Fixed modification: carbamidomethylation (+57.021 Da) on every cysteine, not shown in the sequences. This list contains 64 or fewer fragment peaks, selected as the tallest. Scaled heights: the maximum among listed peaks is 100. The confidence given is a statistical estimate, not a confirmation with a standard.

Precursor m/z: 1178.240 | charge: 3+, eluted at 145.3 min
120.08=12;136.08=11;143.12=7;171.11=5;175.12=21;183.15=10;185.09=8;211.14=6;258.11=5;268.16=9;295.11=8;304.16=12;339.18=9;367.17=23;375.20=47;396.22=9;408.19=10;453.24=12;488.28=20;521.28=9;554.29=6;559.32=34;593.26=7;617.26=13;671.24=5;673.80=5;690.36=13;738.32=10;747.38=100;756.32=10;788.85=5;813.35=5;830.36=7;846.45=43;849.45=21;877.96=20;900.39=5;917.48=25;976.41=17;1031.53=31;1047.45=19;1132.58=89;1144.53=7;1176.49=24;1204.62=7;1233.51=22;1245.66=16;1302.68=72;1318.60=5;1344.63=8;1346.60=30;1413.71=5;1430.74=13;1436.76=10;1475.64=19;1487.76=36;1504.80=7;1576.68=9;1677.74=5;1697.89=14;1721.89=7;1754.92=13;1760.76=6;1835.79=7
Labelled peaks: none made
Sequence: no confident match

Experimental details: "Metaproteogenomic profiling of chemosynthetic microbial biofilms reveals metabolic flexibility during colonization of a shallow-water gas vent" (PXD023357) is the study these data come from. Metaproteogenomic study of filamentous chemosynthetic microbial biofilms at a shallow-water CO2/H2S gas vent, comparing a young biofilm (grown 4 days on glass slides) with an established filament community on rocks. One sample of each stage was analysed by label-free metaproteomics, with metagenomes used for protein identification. Experimental condition: organism: microbial mat metagenome (Epsilon- and Gammaproteobacteria); material: filamentous microbial biofilm; setting: shallow-water marine gas vent, about 3 m depth; extract: total protein, Laemmli buffer and urea, in-gel trypsin digest; method: label-free nanoLC-MS/MS, C18, Q Exactive HF, data-dependent acquisition. Protein digestion was performed with trypsin.